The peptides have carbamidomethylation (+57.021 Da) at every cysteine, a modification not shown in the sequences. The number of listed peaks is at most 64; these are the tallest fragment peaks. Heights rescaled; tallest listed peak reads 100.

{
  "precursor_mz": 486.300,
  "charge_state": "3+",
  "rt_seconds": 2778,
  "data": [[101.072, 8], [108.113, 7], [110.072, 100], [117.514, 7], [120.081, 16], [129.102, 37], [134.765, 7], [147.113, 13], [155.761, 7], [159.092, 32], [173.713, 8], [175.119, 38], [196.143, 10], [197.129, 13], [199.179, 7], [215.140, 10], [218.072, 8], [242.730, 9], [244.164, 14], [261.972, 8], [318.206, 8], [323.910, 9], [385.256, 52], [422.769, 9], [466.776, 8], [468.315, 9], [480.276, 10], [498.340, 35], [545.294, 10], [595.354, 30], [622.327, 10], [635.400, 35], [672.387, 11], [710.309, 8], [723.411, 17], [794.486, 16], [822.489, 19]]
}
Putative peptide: LRDPLQVHLPLR
Confidence: very likely
Mods: none; Protein match: Calcium uniporter protein, mitochondrial (MCU, Q8NE86); Precursor neutral mass: 1455.878 Da
Labelled peaks: 101.072 = Q immonium, 110.072 = H immonium, 175.119 = y1, 318.206 = y5++, 385.256 = y3, 480.276 = b8++, 498.340 = y4, 595.354 = b5, 635.400 = y5, 672.387 = y11++, 723.411 = b6, 794.486 = a7, 822.489 = b7

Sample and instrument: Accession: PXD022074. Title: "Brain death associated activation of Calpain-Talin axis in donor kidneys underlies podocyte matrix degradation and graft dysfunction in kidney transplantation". Organism: Homo sapiens. Sample conditions: run type: fraction series; material: kidney cortex biopsy, pooled; fraction: gel slice 17. Digest: trypsin. MS instrument: Q Exactive HF.